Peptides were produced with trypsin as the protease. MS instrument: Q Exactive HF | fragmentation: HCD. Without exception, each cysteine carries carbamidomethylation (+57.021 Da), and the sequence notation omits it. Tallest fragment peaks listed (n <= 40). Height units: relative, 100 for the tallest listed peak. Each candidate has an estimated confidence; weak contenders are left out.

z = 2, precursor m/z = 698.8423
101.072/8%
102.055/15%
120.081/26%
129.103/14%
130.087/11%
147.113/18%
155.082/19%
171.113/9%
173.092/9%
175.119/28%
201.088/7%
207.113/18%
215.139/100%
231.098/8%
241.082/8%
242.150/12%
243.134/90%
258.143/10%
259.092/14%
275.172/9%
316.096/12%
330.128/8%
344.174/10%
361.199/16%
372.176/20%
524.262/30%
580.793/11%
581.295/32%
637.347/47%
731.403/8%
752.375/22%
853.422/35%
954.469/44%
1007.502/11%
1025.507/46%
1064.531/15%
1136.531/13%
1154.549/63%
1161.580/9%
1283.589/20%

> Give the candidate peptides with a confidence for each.
IEEATTDIYWR
Probability: 0.99
Not ruled out: n/a

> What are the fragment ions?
{"102.055": "Imm-E", "155.082": "int(AT-H2O)", "173.092": "int(AT)", "175.119": "y1", "201.088": "int(EA)", "215.139": "a2", "231.098": "int(EE-CO)", "241.082": "int(EE-H2O)", "243.134": "b2", "259.092": "int(EE)", "330.128": "int(EEA)", "344.174": "y2-NH3", "361.199": "y2", "372.176": "b3", "524.262": "y3", "637.347": "y4", "752.375": "y5", "853.422": "y6", "954.469": "y7", "1007.502": "y8-H2O", "1025.507": "y8", "1136.531": "y9-H2O", "1154.549": "y9", "1283.589": "y10"}

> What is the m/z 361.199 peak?
m/z 361.199 corresponds to y2, i.e. the last 2 residues (WR), charge 1+.

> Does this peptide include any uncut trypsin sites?
No.

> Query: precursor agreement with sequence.
Error +2.1 ppm vs. calculated m/z 698.8408.

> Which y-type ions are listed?
y1, y2, y3, y4, y5, y6, y7, y8, y9 and y10.